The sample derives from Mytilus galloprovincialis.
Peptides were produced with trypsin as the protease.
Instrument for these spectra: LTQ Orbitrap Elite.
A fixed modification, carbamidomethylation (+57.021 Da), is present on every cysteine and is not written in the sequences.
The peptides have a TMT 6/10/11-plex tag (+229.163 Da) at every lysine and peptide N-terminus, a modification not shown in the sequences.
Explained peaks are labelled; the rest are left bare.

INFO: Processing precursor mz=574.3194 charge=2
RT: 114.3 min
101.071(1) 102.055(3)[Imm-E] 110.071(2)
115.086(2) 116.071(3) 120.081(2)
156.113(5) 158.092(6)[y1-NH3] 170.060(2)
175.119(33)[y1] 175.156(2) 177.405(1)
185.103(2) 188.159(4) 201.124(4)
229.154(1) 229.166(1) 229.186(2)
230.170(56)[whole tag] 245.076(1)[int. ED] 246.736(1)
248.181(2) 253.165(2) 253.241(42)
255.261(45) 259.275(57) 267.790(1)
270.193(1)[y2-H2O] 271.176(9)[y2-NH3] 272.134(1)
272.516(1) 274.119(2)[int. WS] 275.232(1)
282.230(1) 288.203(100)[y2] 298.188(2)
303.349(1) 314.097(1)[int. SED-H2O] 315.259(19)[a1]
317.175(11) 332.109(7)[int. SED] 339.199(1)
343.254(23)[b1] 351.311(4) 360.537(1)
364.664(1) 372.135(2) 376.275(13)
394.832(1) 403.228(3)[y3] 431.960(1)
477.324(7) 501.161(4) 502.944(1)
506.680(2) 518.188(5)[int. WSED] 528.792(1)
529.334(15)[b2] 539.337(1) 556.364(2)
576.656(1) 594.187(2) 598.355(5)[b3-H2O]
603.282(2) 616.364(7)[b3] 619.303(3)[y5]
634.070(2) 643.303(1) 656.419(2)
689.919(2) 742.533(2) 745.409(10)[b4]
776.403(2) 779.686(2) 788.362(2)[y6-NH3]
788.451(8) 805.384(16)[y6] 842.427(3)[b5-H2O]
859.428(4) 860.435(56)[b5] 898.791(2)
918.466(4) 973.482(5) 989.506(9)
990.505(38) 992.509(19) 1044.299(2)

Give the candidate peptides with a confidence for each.
IWSEDIR (confidence 99%)

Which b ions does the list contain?
b1, b2, b3, b4 and b5.

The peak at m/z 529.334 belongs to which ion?
Peak at m/z 529.334, assigned b2: the first 2 residues (IW), charge 1+.